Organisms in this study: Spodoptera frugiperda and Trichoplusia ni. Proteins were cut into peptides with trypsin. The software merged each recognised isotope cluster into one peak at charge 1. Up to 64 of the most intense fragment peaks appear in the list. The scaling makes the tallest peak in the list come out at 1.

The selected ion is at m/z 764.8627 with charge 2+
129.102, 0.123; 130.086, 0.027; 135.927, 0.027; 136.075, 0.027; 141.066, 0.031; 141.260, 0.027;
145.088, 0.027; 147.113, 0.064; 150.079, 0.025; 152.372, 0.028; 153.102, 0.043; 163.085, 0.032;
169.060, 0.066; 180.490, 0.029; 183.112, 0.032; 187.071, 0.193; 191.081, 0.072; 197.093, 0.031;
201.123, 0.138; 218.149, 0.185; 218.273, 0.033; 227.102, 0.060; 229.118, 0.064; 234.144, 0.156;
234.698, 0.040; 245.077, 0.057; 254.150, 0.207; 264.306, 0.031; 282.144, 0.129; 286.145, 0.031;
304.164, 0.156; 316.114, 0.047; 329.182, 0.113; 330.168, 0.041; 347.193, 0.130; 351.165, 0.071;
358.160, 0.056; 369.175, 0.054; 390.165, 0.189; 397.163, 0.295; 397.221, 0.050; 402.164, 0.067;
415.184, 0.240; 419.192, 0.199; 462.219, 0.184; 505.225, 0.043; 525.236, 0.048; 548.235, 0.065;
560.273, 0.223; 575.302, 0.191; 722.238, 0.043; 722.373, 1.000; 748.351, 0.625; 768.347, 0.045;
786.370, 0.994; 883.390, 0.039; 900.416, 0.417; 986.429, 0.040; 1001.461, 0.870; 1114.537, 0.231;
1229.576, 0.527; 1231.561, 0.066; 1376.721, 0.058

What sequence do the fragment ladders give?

The neutral mass is 1527.711 Da for the 2+ precursor at m/z 764.8627.

Starting from water plus a proton (19.018), the y series reads from the C-terminus:
y1 147.113: +128.095 = K
y2 234.144: +87.031 = S
y4 560.273: +326.129 = a gap consistent with Y + Y
y6 786.370: +226.097 = a gap that fits E + P (order open)
y7 900.416: +114.046 = N
y8 1001.461: +101.045 = T
y9 1114.537: +113.076 = L/I
y10 1229.576: +115.039 = D
What is left from the last y ion to MH+: 299.14 = a gap (residues unknown)

b fragments, read from the N-terminus, starting with one proton (1.007):
b? 187.071: +186.064 = a gap that fits W, or A + D, or E + G (order open)
b? 415.184: +228.113 = a gap that fits D + L/I, or E + V, or M + P (order open)

b 187.071 plus y 1229.576 differs from the neutral mass plus two protons by 113.08 = L/I

Putting the steps together: (186.064 Da)LDLTN(226.097 Da)(326.129 Da)SK. This is not a full sequence. L is written for L/I.

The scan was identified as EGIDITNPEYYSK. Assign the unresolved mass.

Gap 186.064 -> EG (186.064)
Gap 226.097 -> PE (226.095)
Gap 326.129 -> YY (326.127)
Total: 1527.709 Da calculated, 1527.711 Da from the precursor.

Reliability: 0.99
Peaks accounted for:
129.102  y1-H2O
130.086  y1-NH3
136.075  imm. Y
147.113  y1
169.060  b2-H2O
187.071  b2
201.123  internal ID-CO
227.102  internal PE
229.118  internal ID
234.144  y2
282.144  b3-H2O
329.182  internal ITN
330.168  internal DIT
390.165  internal PEY
415.184  b4
560.273  y4
768.347  y6-H2O
786.370  y6
883.390  y7-NH3
900.416  y7
1001.461  y8
1114.537  y9
1229.576  y10